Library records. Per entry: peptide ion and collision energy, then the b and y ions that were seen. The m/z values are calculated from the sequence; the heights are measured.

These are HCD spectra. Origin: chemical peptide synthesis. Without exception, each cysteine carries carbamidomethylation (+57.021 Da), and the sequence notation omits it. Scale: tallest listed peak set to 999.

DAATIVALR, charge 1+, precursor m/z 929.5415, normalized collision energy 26
175.119; 280 = y1+
359.156; 70 = b4+
472.240; 130 = b5+
571.309; 150 = b6+
642.346; 110 = b7+
755.430; 60 = b8+
814.515; 999 = y8+

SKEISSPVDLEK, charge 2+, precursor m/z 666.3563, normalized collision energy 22
147.113; 130 = y1+
216.134; 999 = b2+
276.155; 100 = y2+
345.177; 529 = b3+
389.239; 250 = y3+
458.261; 589 = b4+
504.266; 80 = y4+
545.293; 200 = b5+
558.793; 10 = y10++
593.304; 20 = b11++
603.335; 10 = y5+
622.840; 130 = y11++
632.325; 200 = b6+
700.388; 350 = y6+
787.420; 350 = y7+
828.446; 40 = b8+
874.452; 889 = y8+
943.473; 150 = b9+
987.536; 539 = y9+
1056.557; 60 = b10+
1116.578; 919 = y10+
1185.600; 110 = b11+

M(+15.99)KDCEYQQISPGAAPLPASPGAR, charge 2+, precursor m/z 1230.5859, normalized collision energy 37
175.119; 140 = y1+
246.156; 20 = y2+
276.138; 110 = b2+
303.178; 20 = y3+
391.165; 80 = b3+
400.230; 440 = y4+
487.262; 180 = y5+
551.195; 30 = b4+
558.299; 60 = y6+
655.352; 709 = y7+
680.238; 70 = b5+
768.436; 50 = y8+
843.301; 60 = b6+
865.489; 679 = y9+
936.526; 280 = y10+
971.360; 40 = b7+
1007.563; 80 = y11+
1064.585; 140 = y12+
1099.418; 50 = b8+
1161.637; 999 = y13+
1212.502; 20 = b9+
1248.670; 839 = y14+
1361.754; 290 = y15+
1489.812; 150 = y16+
1617.871; 90 = y17+
1780.934; 60 = y18+
1909.977; 10 = y19+

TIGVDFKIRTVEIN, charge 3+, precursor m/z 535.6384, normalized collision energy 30
133.061; 999 = y1+
215.139; 350 = b2+
246.145; 140 = y2+
272.160; 50 = b3+
486.256; 110 = b5+
560.330; 170 = y9++
615.864; 120 = b11++
617.843; 60 = y10++
680.385; 649 = b12++
695.888; 779 = y12++
731.405; 120 = y6+
736.927; 130 = b13++
844.489; 170 = y7+
874.503; 80 = b8+
972.584; 60 = y8+
1359.763; 120 = b12+

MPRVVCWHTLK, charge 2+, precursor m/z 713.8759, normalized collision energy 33
147.113; 424 = y1+
260.197; 212 = y2+
361.245; 333 = y3+
372.188; 50 = b6++
385.202; 81 = b3+
484.270; 61 = b4+
498.303; 121 = y4+
533.757; 666 = b8++
583.338; 151 = b5+
584.281; 999 = b9++
640.823; 333 = b10++
743.369; 172 = b6+
844.413; 40 = y6+
929.448; 585 = b7+
943.482; 50 = y7+
1066.507; 404 = b8+
1167.555; 50 = b9+

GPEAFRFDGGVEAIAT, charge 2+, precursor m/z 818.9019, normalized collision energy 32
155.081; 529 = b2+
284.124; 929 = b3+
355.161; 669 = b4+
502.230; 280 = b5+
568.291; 10 = y11++
790.391; 30 = y15++
977.448; 10 = b9+
1135.574; 999 = y11+
1282.643; 589 = y12+
1353.680; 230 = y13+
1482.722; 60 = y14+

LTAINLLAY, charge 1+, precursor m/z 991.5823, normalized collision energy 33
182.081; 60 = y1+
215.139; 193 = b2+
253.118; 96 = y2+
286.176; 481 = b3+
366.202; 48 = y3+
399.260; 409 = b4+
513.303; 999 = b5+
626.387; 891 = b6+
739.471; 108 = b7+

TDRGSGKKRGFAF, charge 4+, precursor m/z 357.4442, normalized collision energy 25
166.086; 350 = y1+
237.123; 30 = y2+
351.680; 10 = b7++
397.551; 80 = b11+++
404.232; 120 = y11+++
421.230; 999 = b12+++
442.574; 819 = y12+++
455.767; 20 = y8++
499.283; 10 = y9++
527.793; 10 = y10++
574.258; 30 = b6+
595.823; 40 = b11++

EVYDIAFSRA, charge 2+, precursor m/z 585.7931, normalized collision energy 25
229.118; 250 = b2+
246.156; 20 = y2+
332.692; 20 = y6++
333.188; 140 = y3+
392.182; 70 = b3+
471.738; 90 = y8++
480.257; 420 = y4+
507.209; 140 = b4+
541.269; 10 = b9++
551.294; 999 = y5+
620.293; 50 = b5+
664.378; 280 = y6+
691.330; 30 = b6+
779.405; 340 = y7+
942.468; 529 = y8+